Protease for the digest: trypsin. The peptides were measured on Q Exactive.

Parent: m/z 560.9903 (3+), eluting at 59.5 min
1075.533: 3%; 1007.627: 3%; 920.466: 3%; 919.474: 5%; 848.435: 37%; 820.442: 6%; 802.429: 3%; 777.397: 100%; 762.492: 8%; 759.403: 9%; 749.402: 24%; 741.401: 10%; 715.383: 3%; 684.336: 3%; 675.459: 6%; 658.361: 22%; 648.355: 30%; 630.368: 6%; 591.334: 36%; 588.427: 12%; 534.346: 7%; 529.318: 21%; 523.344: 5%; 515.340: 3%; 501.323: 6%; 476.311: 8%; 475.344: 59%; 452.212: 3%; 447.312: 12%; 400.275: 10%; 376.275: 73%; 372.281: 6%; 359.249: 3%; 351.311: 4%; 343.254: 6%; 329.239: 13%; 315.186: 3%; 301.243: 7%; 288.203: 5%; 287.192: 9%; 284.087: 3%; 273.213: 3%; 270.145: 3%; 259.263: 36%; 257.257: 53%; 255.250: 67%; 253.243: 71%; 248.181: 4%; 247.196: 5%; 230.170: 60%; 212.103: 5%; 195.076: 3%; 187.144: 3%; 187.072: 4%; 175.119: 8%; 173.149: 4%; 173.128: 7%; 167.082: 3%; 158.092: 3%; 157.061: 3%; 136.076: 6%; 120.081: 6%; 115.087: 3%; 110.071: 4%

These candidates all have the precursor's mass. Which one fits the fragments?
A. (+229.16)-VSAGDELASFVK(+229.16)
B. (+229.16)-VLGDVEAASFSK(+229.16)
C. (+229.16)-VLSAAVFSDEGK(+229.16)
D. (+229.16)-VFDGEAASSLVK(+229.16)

D = (+229.16)-VFDGEAASSLVK(+229.16). Tally of matched b and y ions: 3 for A, 2 for B, 2 for C and 12 for D.

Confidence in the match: confident
Labelled peaks:
120.081,imm F
187.072,int(GE)
230.170,whole tag
301.243,a(1)
329.239,b(1)
359.249,y(1)-NH3
376.275,y(1)
475.344,y(2)
476.311,b(2)
588.427,y(3)
591.334,b(3)
648.355,b(4)
675.459,y(4)
749.402,a(5)
762.492,y(5)
777.397,b(5)
820.442,a(6)
848.435,b(6)
919.474,b(7)
1075.533,b(9)-H2O